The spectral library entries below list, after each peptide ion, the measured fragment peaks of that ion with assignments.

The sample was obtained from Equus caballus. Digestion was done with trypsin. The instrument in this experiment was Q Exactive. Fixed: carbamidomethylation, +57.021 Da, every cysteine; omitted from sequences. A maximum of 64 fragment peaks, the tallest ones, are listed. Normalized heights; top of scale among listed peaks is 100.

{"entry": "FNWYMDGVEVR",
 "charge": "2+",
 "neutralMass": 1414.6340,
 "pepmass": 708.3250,
 "mzs": [102.055, 103.055, 110.072, 120.081, 129.102, 130.065, 130.086, 132.081, 136.076, 147.113, 158.092, 159.092, 165.102, 170.060, 173.092, 175.086, 175.119, 187.087, 201.087, 201.123, 203.082, 217.097, 229.118, 234.123, 245.092, 248.107, 249.160, 256.108, 257.161, 258.145, 262.118, 265.118, 269.186, 272.124, 273.134, 274.187, 276.155, 277.155, 286.140, 293.113, 301.130, 302.113, 304.096, 305.128, 322.155, 342.129, 350.150, 368.193, 386.204, 401.166, 403.178, 403.230, 413.160, 431.170, 439.218, 448.198, 502.298, 559.320, 566.239, 617.277, 674.346, 805.386, 968.450, 1154.529],
 "intensities": [6, 4, 6, 100, 9, 11, 4, 9, 27, 9, 5, 76, 3, 4, 8, 5, 24, 3, 6, 4, 3, 29, 3, 8, 20, 5, 3, 3, 6, 11, 52, 4, 20, 3, 8, 35, 9, 3, 3, 4, 6, 4, 3, 8, 12, 3, 4, 3, 3, 3, 4, 5, 3, 6, 7, 10, 3, 61, 5, 9, 23, 51, 45, 23],
 "annotation": ["immonium E", "", "", "immonium F", "", "", "", "", "immonium Y", "", "y1-NH3", "immonium W", "", "", "", "", "y1", "", "", "int(VE-CO)", "", "", "int(VE)", "a2", "b2-NH3", "", "", "", "y2-NH3", "", "b2", "", "", "int(DGV)", "int(NW-CO)", "y2", "", "", "int(GVE)", "", "int(NW)", "", "int(MDG)", "", "int(WY-CO)", "", "int(WY)", "", "y3-NH3", "int(DGVE)", "", "y3", "", "b3-NH3", "", "b3", "y4", "y5", "", "", "y6", "y7", "y8", "y9"]}
Chance of being right: 0.99

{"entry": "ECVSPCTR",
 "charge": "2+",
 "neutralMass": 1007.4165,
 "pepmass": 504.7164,
 "mzs": [102.055, 129.066, 147.076, 175.119, 181.061, 232.112, 244.075, 267.129, 272.070, 290.081, 418.996, 449.125, 516.224, 533.250, 620.282, 719.351],
 "intensities": [17, 74, 26, 20, 14, 16, 28, 19, 63, 27, 27, 16, 9, 75, 100, 67],
 "annotation": ["a1", "", "", "y1", "", "", "", "y4(2+)", "b2-H2O", "b2", "", "", "y4-NH3", "y4", "y5", "y6"]}
Chance of being right: 0.99